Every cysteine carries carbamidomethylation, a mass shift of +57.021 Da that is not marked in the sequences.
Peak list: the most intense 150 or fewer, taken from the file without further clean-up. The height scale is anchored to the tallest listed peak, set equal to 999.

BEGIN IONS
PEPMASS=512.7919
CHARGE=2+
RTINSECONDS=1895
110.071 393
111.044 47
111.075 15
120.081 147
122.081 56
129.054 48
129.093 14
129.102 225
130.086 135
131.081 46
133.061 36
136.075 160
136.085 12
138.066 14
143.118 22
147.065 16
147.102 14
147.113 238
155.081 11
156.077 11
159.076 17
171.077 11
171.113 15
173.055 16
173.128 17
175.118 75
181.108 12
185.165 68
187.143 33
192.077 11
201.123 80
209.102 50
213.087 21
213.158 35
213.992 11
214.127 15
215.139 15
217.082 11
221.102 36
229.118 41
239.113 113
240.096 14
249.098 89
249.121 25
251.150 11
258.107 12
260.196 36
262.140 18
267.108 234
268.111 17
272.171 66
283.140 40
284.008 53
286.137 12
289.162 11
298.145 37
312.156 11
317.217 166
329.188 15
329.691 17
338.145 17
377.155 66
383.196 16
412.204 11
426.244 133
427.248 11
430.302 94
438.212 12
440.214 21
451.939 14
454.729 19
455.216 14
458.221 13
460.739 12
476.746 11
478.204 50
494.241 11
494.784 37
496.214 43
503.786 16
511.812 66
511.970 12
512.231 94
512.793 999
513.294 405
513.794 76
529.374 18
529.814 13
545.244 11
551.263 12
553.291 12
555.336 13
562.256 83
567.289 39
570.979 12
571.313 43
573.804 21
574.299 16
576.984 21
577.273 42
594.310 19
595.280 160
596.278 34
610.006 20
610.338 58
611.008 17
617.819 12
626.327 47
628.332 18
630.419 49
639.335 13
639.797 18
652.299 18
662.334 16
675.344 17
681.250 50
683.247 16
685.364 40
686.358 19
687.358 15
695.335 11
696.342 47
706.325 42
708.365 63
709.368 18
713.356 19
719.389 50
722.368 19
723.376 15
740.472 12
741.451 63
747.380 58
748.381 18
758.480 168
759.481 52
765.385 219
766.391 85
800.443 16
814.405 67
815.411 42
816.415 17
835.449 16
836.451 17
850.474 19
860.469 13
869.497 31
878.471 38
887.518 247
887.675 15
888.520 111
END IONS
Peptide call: HEQTVIGIK (99%)
Mods: none | Molecular formula: C45H77N13O14 | Monoisotopic mass: 1023.5713 Da | Intensity explained: 65% | Cleavages seen: 8 of 8 | Protein match: Zinc finger protein 268 (ZNF268, Q14587) | Location: 239-247 | Protein's organism: Homo sapiens | Order not shown by the fragments: none
Interpreted peaks:
- imm. H, 110.071
- imm. H isotope, 111.075
- y1-H2O, 129.102
- y1-NH3, 130.086
- internal IG-CO, 143.118
- y1, 147.113
- internal IG, 171.113
- internal TV-CO, 173.128
- internal VI-CO, 185.165
- internal TV, 201.123
- internal VI, 213.158
- a2, 239.113
- b4-NH3++, 240.096
- b2-H2O, 249.098
- internal EQ, 258.107
- y2, 260.196
- b2, 267.108
- b2 isotope, 268.111
- b5++, 298.145
- y3, 317.217
- b3-H2O, 377.155
- b7++, 383.196
- y4, 430.302
- internal EQTV, 458.221
- b4-H2O, 478.204
- b4, 496.214
- prec-H2O++, 503.786
- prec++, 512.793
- prec++ isotope, 513.294
- prec++ 2nd isotope, 513.794
- y5, 529.374
- a5, 567.289
- b5-H2O, 577.273
- b5, 595.280
- b5 isotope, 596.278
- y6, 630.419
- b6, 708.365
- b6 isotope, 709.368
- y7-H2O, 740.472
- y7-NH3, 741.451
- b7-H2O, 747.380
- b7-H2O isotope, 748.381
- y7, 758.480
- y7 isotope, 759.481
- b7, 765.385
- b7 isotope, 766.391
- a8, 850.474
- b8-H2O, 860.469
- b8, 878.471
- y8, 887.518
- y8 isotope, 888.520

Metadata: The specimen is from Homo sapiens. Cleavage enzyme: trypsin. The fragments were produced by HCD.